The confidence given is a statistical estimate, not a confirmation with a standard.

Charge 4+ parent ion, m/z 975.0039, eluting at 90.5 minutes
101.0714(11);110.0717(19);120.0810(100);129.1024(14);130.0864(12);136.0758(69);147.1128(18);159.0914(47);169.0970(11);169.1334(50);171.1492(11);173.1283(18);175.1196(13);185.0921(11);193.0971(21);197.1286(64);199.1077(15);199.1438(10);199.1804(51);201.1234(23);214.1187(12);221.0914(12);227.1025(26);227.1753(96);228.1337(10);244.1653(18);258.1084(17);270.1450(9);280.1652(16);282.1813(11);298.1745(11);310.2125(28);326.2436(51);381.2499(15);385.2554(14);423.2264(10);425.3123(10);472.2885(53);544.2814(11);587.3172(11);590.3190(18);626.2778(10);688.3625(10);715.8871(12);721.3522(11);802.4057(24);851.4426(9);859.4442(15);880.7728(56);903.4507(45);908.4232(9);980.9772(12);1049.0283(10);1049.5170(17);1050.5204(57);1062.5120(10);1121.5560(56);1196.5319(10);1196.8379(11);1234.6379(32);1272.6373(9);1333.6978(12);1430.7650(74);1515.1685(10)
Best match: LLVVTDPNTDHQPIM[Oxidation]EASYVNIPVIAFTNTDSPLR (prob. 90%)
Modifications: oxidation on M15 | Chemical formula: C173H274N44O56S | Theoretical neutral mass: 3895.9666 Da | Precursor error: +5.1 ppm | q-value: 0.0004
Ions assigned: {"y1": 175.1196, "y3": 385.2554, "y4": 472.2885, "y5": 587.3172, "y6": 688.3625, "y7": 802.4057, "y8": 903.4507, "y9": 1050.5204, "y10": 1121.5560, "y11": 1234.6379, "y13": 1430.7650, "y13^2": 715.8871, "b2": 227.1753, "b3": 326.2436, "b4": 425.3123, "y4-17^2": 228.1337, "b18-17^2": 980.9772, "a2": 199.1804, "int PV-28": 169.1334, "int VV-28": 171.1492, "int VT-28": 173.1283, "int SP": 185.0921, "int PV": 197.1286, "int VV": 199.1438, "int VT": 201.1234, "int VN": 214.1187, "int SPL-18": 280.1652, "int SPL": 298.1745, "int IPV": 310.2125, "int PVIA": 381.2499, "Imm-Q": 101.0714, "Imm-H": 110.0717, "Imm-F": 120.0810, "Imm-Y": 136.0758}

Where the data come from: The sample was obtained from Drosophila melanogaster. Proteins were subjected to digestion with trypsin. Instrument: Q Exactive; fragmentation: HCD.